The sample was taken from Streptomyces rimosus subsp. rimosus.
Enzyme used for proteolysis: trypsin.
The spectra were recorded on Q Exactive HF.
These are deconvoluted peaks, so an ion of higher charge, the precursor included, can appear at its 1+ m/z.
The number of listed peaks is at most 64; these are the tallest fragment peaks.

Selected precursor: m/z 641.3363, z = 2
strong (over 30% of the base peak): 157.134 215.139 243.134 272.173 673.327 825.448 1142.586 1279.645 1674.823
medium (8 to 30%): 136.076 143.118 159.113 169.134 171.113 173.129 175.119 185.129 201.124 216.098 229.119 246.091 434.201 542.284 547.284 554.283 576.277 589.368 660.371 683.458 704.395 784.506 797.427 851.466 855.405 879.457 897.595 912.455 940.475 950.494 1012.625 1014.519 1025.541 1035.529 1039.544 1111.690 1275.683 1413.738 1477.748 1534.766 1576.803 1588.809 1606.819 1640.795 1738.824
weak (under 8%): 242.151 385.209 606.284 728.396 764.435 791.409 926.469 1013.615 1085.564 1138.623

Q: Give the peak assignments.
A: 175.12 (y1 +R), 272.17 (y2 +P), 728.40 (y6), 825.45 (y7 +P), 940.48 (y8 +D), 1039.54 (y9 +V), 243.13 (b2 +LE), 554.28 (b5 +VDP), 215.14 (a2)

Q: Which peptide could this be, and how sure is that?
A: LEVDPLLDDPR
Match confidence: 99%

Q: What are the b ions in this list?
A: b2 and b5.